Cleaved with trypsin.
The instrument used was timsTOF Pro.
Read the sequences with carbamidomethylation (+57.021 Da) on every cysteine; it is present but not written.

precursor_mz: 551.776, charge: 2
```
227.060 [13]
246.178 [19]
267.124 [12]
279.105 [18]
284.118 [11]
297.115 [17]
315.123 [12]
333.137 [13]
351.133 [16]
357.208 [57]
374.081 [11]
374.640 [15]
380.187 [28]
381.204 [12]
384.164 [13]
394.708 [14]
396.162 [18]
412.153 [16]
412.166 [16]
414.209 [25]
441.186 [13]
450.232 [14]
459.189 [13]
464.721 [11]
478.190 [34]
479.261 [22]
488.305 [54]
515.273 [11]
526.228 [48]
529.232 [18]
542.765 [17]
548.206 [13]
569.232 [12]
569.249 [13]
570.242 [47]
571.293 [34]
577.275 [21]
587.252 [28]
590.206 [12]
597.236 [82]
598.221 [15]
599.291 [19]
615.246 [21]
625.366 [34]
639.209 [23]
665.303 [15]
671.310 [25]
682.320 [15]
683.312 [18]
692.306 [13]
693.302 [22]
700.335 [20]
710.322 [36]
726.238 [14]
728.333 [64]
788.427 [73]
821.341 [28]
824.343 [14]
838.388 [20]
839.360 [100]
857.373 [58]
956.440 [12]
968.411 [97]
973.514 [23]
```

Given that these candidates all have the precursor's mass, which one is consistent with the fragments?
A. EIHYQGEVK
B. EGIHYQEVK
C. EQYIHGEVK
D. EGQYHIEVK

D. b and y ions with a match: 7 for A, 5 for B, 6 for C and 10 for D.

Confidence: 0.99
Fragment matches:
246.178	y2
488.305	y4
625.366	y5
788.427	y6
973.514	y8
315.123	b3
478.190	b4
615.246	b5
728.333	b6
857.373	b7
956.440	b8
357.208	y3-H2O
450.232	y7-NH3^2
297.115	b3-H2O
597.236	b5-H2O
598.221	b5-NH3
710.322	b6-H2O
839.360	b7-H2O
587.252	a5
700.335	a6
542.765	prec-H2O^2
414.209	YHI internal
479.261	HIEV internal